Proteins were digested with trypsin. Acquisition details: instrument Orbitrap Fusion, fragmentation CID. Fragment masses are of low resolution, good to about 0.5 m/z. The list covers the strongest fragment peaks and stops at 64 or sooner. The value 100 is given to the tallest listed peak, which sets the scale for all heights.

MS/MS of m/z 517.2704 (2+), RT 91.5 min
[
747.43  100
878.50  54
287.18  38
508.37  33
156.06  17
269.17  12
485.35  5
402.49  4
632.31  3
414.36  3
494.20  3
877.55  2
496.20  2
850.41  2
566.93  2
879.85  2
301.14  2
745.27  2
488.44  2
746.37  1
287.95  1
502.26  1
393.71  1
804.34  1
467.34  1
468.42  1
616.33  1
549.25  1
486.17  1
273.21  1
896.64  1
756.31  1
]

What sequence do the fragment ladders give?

The 2+ precursor ion, m/z 517.2704, has neutral mass 1032.526 Da.

b ions read from the N-terminal end; the starting point is a proton (1.007):
b2 414.36: +413.35 = a gap that could be A + L/I, or P + S, after taking off the terminal +229.16
b3 485.35: +70.99 = A
b4 632.31: +146.96 = F
b5 747.43: +115.12 = D
b6 878.50: +131.07 = M
The whole peptide (MH+ - H2O) lies 137.02 above the last b ion, matching H

Together the steps give {413.35}AFDMH, with each open stretch written as its mass.

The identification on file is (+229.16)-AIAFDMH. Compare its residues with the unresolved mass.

The gap of 413.35 is (+229.16)-AI, calculated 413.284.
Calculated mass 1032.527 Da; observed 1032.526 Da.

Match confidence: firm
Assignments:
747.43	b5
878.50	b6
287.18	y2
508.37	p-H2O++
156.06	y1
269.17	y2-H2O
485.35	b3
632.31	b4
414.36	b2
850.41	a6
486.17	b3 isotope